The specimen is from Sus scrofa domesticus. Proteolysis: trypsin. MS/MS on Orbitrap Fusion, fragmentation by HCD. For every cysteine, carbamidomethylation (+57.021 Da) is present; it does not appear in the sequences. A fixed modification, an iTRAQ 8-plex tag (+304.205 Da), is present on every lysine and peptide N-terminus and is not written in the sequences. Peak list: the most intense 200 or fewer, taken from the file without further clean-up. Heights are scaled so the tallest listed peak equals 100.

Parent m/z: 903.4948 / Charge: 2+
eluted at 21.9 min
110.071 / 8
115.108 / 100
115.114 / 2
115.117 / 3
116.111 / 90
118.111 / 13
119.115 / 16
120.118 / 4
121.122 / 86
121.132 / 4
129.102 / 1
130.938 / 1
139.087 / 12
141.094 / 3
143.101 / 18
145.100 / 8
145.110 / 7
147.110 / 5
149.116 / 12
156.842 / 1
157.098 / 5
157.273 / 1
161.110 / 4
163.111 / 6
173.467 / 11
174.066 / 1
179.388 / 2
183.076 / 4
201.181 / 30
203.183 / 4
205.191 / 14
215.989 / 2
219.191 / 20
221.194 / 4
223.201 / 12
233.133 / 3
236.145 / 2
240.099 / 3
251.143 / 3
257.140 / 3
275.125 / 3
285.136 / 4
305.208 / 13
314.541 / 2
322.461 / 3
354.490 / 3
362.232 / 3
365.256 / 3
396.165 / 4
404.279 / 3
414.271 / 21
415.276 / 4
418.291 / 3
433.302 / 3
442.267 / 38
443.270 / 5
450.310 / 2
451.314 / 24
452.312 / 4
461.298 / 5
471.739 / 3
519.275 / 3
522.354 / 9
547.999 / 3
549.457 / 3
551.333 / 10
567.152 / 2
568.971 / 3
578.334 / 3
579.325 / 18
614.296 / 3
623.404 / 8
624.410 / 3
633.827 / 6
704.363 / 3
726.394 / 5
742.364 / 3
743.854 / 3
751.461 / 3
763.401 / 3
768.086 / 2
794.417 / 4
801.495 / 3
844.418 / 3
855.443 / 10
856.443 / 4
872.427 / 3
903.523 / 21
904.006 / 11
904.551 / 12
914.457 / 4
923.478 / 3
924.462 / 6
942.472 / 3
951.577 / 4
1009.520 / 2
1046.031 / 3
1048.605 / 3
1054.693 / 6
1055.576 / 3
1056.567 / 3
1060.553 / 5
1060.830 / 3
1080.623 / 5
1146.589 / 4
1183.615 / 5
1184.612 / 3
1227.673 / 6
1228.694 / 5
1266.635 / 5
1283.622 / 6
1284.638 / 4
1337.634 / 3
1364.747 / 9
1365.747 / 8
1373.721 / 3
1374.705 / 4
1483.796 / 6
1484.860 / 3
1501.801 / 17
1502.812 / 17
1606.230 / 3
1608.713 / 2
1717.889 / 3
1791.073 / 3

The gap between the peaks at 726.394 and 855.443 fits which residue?
A difference of 129.049 is observed; it matches glutamate (E), residue mass 129.043.

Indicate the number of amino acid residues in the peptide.
It has 10 residues.

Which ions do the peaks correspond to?
y1 451.314, y2 522.354, y3 623.404, y4 751.461, y6 951.577, y7 1080.623, y8 1227.673, y9 1364.747, b1 442.267, b2 579.325, b3 726.394, b4 855.443, b5 942.472, b5²⁺ 471.739, b7 1183.615, b5-H2O 924.462, b6-H2O²⁺ 519.275, b8-H2O 1266.635, b8-H2O²⁺ 633.827, a1 414.271, a2 551.333, immonium H 110.071, reporter 115.108, reporter 115.114, reporter 115.117, reporter 116.111, reporter 118.111, reporter 119.115, reporter 120.118, reporter 121.122, a1+i 415.276, b1+i 443.270, y3+i 624.410, b4+i 856.443, b7+i 1184.612, y9+i 1365.747

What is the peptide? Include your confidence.
* HHFESLQTAK [90%]

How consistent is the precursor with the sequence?
Against the calculated m/z of 903.5095, the error is -16.3 ppm.